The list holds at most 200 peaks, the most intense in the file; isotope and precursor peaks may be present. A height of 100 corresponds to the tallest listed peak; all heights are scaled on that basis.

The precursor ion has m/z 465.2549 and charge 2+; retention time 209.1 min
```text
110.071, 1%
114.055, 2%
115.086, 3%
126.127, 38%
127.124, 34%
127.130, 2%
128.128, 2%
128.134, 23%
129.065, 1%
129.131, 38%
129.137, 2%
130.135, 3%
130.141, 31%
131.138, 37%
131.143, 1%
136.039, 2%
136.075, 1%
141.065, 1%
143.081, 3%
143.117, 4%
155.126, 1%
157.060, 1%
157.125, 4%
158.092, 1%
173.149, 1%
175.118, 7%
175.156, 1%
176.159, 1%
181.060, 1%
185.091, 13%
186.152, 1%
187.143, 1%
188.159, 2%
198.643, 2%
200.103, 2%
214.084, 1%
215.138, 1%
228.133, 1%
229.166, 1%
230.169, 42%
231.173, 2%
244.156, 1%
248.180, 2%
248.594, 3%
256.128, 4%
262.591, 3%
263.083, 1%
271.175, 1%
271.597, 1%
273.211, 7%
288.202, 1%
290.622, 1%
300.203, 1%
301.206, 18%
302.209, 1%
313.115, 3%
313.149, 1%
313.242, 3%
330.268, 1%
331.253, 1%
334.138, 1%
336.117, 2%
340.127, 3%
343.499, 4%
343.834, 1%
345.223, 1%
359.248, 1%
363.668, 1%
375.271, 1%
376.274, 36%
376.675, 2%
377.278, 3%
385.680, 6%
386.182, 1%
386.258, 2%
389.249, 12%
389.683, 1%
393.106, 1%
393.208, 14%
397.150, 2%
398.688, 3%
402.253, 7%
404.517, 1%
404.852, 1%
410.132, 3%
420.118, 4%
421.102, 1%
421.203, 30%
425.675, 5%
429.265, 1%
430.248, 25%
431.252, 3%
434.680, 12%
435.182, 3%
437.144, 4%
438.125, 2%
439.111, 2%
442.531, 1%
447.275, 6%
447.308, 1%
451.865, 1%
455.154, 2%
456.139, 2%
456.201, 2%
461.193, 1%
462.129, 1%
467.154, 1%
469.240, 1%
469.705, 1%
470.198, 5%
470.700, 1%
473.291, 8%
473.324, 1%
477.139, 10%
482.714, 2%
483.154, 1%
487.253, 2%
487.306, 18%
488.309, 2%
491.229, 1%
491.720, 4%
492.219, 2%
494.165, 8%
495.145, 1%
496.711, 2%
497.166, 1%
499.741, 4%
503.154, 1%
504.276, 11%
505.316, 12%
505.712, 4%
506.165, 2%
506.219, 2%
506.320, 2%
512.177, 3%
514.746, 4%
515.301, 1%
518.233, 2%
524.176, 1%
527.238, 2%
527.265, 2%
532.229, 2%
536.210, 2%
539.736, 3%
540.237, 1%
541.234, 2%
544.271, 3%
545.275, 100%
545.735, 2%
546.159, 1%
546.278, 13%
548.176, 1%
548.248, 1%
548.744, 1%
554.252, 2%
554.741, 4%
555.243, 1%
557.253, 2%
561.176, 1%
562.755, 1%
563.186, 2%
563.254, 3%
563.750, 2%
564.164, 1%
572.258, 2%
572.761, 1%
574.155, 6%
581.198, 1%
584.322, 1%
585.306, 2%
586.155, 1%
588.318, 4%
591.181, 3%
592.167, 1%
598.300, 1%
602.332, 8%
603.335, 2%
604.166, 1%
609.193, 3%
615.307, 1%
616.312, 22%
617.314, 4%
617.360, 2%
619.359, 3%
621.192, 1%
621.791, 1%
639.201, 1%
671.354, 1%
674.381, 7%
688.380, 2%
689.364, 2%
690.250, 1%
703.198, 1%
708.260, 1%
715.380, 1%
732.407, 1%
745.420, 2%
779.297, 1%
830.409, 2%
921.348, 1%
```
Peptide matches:
  [Acetyl]-AAAGLDTLR - good
Calculated monoisotopic mass: 928.4978 Da
Explained intensity: 29%
Bond coverage: 8 of 8
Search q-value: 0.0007
Observed mass: 928.495 Da
Stretches of unproven order: none
Assigned peaks: 114.055 [b1] | 126.127 [tag reporter] | 127.124 [tag reporter] | 127.130 [tag reporter] | 128.128 [tag reporter] | 128.134 [tag reporter] | 129.131 [tag reporter] | 129.137 [tag reporter] | 130.135 [tag reporter] | 130.141 [tag reporter] | 131.138 [tag reporter] | 131.143 [tag reporter] | 158.092 [y1-NH3] | 175.118 [y1] | 185.091 [b2] | 228.133 [a3] | 256.128 [b3] | 271.175 [y2-NH3] | 288.202 [y2] | 313.149 [b4] | 389.249 [y3] | 487.253 [y4-NH3] | 504.276 [y4] | 617.360 [y5] | 674.381 [y6] | 745.420 [y7]

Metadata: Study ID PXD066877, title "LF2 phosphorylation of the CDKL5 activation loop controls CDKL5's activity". This sample is of Chlamydomonas reinhardtii origin. The sample: method: TMT 6-plex, Q Exactive Plus. Digestion protease: trypsin. These are HCD spectra.